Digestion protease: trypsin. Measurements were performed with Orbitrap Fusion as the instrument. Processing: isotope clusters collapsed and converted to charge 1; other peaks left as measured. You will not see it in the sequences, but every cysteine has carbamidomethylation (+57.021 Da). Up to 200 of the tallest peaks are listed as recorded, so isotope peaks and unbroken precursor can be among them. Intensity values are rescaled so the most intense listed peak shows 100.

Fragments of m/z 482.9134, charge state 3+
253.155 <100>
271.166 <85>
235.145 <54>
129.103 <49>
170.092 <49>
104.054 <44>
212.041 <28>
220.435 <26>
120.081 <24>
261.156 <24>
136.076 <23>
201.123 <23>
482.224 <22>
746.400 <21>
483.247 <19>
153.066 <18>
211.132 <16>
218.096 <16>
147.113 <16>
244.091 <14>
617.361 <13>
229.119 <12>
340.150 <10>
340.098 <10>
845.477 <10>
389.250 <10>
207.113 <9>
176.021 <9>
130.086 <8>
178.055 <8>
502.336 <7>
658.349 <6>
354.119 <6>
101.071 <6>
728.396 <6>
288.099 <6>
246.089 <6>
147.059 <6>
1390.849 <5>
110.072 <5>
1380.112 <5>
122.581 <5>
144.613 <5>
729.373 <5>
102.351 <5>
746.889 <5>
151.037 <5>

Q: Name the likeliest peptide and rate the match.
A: NMQDLVEDLKNK
ID confidence: 99%

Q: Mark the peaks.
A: 147.113 is y1, 261.156 is y2, 389.250 is y3, 502.336 is y4, 617.361 is y5, 746.400 is y6, 845.477 is y7, 246.089 is b2, 129.103 is y1-H2O, 130.086 is y1-NH3, 728.396 is y6-H2O, 729.373 is y6-NH3, 218.096 is a2, 101.071 is immonium Q, 104.054 is immonium M